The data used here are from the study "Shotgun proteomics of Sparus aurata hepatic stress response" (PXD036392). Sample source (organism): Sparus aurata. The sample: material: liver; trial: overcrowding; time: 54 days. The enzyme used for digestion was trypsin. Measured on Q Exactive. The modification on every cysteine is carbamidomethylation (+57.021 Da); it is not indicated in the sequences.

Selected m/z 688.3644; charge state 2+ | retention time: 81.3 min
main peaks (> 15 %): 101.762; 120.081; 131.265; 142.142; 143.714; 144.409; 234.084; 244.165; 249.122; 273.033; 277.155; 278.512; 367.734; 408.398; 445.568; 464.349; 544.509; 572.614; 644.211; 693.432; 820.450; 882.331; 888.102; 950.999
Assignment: FTNGTVLAVNDPK
Confidence in the match: 60%
Close rivals: -
Precursor neutral mass: 1374.714 Da
Peak assignments: 120.081 [Imm-F]; 244.165 [y2]; 249.122 [b2]